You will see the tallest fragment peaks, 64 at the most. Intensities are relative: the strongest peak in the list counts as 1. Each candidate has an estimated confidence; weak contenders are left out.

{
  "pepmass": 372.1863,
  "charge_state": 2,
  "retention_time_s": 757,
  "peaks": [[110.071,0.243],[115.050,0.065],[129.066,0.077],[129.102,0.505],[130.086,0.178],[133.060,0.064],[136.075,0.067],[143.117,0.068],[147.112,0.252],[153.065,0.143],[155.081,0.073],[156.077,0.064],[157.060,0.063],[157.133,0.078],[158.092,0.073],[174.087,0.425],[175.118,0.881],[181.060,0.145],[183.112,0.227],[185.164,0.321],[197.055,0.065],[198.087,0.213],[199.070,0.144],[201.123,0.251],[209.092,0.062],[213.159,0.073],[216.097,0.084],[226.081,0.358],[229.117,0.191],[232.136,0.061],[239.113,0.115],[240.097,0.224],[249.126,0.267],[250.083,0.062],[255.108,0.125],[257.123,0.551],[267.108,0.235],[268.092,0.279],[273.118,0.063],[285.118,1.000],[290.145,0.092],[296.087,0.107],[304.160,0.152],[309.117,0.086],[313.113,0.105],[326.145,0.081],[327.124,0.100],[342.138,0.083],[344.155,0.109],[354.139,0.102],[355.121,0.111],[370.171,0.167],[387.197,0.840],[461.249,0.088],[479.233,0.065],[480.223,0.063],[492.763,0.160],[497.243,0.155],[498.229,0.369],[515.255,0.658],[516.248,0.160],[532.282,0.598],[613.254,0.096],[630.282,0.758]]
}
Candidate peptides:
  GAVEPDR | more likely than not
Precursor neutral mass: 742.358 Da
Peak labels: 129.066 b2, 158.092 y1-NH3, 175.118 y1, 273.118 y2-NH3, 290.145 y2, 370.171 y3-NH3, 387.197 y3, 498.229 y4-H2O, 516.248 y4

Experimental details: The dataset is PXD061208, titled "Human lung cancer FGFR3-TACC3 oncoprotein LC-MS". This sample is of Homo sapiens origin. Recorded for this sample: strain: A549; material: cell lysate immunoprecipitate; genotype: FGFR3 overexpression; extract: anti-FLAG immunoprecipitation. Proteins were subjected to digestion with trypsin. Instrument and fragmentation method: Orbitrap Exploris 480, HCD.